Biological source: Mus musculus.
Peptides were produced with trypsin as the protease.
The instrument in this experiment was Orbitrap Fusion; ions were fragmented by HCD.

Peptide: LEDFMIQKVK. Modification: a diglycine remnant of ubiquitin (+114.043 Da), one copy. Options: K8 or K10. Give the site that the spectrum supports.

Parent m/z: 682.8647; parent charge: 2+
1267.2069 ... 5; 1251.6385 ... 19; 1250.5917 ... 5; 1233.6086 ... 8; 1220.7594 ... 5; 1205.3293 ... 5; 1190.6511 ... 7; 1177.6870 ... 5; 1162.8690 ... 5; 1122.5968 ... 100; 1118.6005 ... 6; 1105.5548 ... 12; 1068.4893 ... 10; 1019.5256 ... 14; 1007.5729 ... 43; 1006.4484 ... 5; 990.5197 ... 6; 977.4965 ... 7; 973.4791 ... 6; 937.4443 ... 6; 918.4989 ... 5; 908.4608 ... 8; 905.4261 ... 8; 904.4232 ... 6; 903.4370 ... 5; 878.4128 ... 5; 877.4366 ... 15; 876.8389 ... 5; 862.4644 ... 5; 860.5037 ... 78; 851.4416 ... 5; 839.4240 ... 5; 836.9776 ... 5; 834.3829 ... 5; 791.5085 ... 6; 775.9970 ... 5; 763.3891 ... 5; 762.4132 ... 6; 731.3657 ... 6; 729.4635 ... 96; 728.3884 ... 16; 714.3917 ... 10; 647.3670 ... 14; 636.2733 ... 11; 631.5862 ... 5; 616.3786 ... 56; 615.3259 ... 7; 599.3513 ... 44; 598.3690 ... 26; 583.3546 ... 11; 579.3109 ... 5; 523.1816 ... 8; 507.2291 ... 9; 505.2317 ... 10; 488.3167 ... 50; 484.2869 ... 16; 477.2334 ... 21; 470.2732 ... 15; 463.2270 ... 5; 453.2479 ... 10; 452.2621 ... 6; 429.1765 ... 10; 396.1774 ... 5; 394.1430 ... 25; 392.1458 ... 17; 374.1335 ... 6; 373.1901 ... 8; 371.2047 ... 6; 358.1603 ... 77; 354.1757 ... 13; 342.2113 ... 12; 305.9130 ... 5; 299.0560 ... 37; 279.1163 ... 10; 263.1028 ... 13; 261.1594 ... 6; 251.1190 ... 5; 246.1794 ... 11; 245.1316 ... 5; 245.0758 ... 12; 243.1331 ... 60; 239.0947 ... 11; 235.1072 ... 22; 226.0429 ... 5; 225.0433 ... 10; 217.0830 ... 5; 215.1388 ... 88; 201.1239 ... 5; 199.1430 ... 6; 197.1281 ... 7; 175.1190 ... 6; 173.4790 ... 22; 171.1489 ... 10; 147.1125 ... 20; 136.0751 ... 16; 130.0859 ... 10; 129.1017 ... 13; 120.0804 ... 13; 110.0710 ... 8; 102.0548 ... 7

The modified site is K8, giving LEDFMIQK[GG]VK. For y1 at 147.1125 and y2 at 246.1794, K8 gives a match and placement on K10 gives none.

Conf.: 0.99
Ion assignments:
m/z 102.0548: imm. E
m/z 120.0804: imm. F
m/z 129.1017: y1-H2O
m/z 130.0859: y1-NH3
m/z 147.1125: y1
m/z 215.1388: a2
m/z 217.0830: ED-CO internal
m/z 235.1072: DF-CO internal
m/z 243.1331: b2
m/z 245.0758: ED internal
m/z 245.1316: MI internal
m/z 246.1794: y2
m/z 251.1190: FM-CO internal
m/z 263.1028: DF internal
m/z 279.1163: FM internal
m/z 342.2113: K[GG]V internal
m/z 358.1603: b3
m/z 371.2047: QK[GG] internal
m/z 373.1901: MIQ internal
m/z 374.1335: EDF-H2O internal
m/z 392.1458: EDF internal
m/z 394.1430: DFM internal
m/z 470.2732: QK[GG]V internal
m/z 477.2334: a4
m/z 484.2869: IQK[GG] internal
m/z 488.3167: y3
m/z 505.2317: b4
m/z 507.2291: DFMI internal
m/z 523.1816: EDFM internal
m/z 583.3546: IQK[GG]V internal
m/z 598.3690: y4-H2O
m/z 599.3513: y4-NH3
m/z 615.3259: MIQK[GG] internal
m/z 616.3786: y4
m/z 636.2733: b5
m/z 729.4635: y5
m/z 860.5037: y6
m/z 1007.5729: y7
m/z 1105.5548: y8-NH3
m/z 1122.5968: y8
m/z 1233.6086: y9-H2O
m/z 1251.6385: y9